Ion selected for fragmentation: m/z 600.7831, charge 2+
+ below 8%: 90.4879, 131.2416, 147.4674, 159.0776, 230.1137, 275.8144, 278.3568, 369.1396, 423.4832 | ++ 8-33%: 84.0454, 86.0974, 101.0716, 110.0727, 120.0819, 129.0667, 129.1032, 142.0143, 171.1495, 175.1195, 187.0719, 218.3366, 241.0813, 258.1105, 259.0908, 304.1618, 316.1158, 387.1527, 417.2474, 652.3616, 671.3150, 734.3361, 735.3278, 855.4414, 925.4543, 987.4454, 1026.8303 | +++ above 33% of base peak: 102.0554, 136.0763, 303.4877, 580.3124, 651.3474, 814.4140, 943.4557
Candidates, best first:
#1 AGEEYAYLER (very high)
Chemical formula: C53H77N13O19
Theoretical neutral mass: 1199.5459 Da
Intensity explained: 73%
Bond coverage: 8 of 9
Residues the ladder does not order: A1-G2
Interpreted peaks: 84.0454: E-H2O immonium, 86.0974: L/I immonium, 101.0716: a2, 102.0554: E immonium, 129.0667: b2, 136.0763: Y immonium, 159.0776: int GE-CO, 175.1195: y1, 187.0719: int GE, 230.1137: a3, 258.1105: b3, 304.1618: y2, 316.1158: int GEE, 369.1396: b4-H2O, 387.1527: b4, 417.2474: y3, 580.3124: y4, 651.3474: y5, 814.4140: y6, 925.4543: y7-H2O, 943.4557: y7

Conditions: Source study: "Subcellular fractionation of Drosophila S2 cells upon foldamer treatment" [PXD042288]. Species of origin: Drosophila melanogaster. The study examines how synthetic foldamers that mimic double-stranded DNA affect the chromatin-bound proteome, with a focus on interference with the origin recognition complex. Drosophila cells were grown with 10 µM foldamer or without foldamer for 48 h, then separated into subcellular fractions for proteomic comparison. Recorded for this sample: material: cultured cells; medium: Schneider's Drosophila medium; time: 48 h. Proteins were proteolysed with trypsin. MS2 spectra: HCD, acquired on Q Exactive HF.